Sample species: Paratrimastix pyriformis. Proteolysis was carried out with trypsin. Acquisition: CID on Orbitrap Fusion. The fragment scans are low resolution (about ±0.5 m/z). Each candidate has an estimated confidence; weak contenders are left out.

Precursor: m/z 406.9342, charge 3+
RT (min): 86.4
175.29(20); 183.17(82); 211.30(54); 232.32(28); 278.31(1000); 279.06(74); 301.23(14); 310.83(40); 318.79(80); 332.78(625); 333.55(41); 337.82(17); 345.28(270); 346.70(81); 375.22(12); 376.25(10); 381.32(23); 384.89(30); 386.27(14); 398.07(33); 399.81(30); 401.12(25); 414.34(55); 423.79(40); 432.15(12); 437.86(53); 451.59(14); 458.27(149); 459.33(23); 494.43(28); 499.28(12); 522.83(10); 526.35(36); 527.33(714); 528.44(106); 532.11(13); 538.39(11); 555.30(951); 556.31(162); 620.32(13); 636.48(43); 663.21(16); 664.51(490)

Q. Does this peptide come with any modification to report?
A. Yes. Modification list: a TMT 6/10/11-plex tag on the N-terminus.

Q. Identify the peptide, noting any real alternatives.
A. [TMT6plex]-ALLHPLLGR
Certainty: confident, 99%

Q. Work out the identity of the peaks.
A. 232.32 -> y2 | 278.31 -> y5²⁺ | 332.78 -> b4²⁺ | 345.28 -> y3 | 346.70 -> y6²⁺ | 381.32 -> b5²⁺ | 401.12 -> precursor-H2O³⁺ | 414.34 -> b2 | 437.86 -> b6²⁺ | 458.27 -> y4 | 459.33 -> y4 M+1 | 494.43 -> b7²⁺ | 527.33 -> b3 | 528.44 -> b3 M+1 | 555.30 -> y5 | 556.31 -> y5 M+1 | 664.51 -> b4

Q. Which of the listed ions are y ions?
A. y2, y3, y4, y5 and y6.

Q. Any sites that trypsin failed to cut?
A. None present.

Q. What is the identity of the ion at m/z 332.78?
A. What appears at m/z 332.78 is b4²⁺, namely the first 4 residues (ALLH), charge 2+.